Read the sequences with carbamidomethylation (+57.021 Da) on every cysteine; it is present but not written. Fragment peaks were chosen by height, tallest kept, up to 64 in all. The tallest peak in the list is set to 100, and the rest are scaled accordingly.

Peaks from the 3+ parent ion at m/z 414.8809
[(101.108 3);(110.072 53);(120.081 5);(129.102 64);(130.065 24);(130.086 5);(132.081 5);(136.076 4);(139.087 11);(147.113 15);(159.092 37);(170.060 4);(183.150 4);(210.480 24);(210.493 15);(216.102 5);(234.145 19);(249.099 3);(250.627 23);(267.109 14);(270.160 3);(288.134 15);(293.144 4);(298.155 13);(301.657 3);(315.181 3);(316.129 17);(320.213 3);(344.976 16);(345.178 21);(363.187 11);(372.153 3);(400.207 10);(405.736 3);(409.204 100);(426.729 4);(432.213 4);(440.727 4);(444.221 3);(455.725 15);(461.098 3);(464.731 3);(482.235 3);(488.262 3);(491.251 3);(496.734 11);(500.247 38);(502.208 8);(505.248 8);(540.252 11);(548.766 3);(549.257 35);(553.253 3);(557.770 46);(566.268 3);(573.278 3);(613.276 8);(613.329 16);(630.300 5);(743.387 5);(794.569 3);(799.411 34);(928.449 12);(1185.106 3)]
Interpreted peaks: 147.113 y1, 234.145 y2, 363.187 y3, 500.247 y4, 250.627 y4++, 613.329 y5, 799.411 y6, 400.207 y6++, 928.449 y7, 464.731 y7++, 557.770 y8++, 315.181 b2, 444.221 b3, 630.300 b4, 743.387 b5, 440.727 b6++, 505.248 b7++, 548.766 b8++, 129.102 y1-H2O, 130.086 y1-NH3, 345.178 y3-H2O, 482.235 y4-H2O, 455.725 y7-H2O++, 549.257 y8-NH3++, 298.155 b2-NH3, 613.276 b4-NH3, 432.213 b6-NH3++, 496.734 b7-NH3++, 540.252 b8-NH3++, 101.108 a1, 409.204 p-NH3+++, 249.099 int. HE-H2O, 267.109 int. HE, 288.134 int. WE-CO, 316.129 int. WE, 502.208 int. WEW, 110.072 imm(H), 159.092 imm(W)
Possible identities:
  KWEWLHESK, almost certain
Theoretical neutral mass: 1241.6193 Da
Matched intensity: 81%
Cleavages seen: 8 of 8
Source protein: Aurora kinase A- and ninein-interacting protein (AUNIP, Q9H7T9)
Residues the ladder does not order: none

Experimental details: The sample material stems from Homo sapiens. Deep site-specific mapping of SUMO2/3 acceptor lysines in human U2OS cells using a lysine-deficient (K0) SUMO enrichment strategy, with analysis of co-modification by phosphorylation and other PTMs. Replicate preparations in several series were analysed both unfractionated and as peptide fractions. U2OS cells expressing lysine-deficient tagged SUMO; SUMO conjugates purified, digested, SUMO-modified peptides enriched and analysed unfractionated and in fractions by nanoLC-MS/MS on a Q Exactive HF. The sample: strain: U2OS; material: cells; method: Q Exactive HF; fraction: F4. Digestion protease: trypsin. Fragmentation was done with HCD.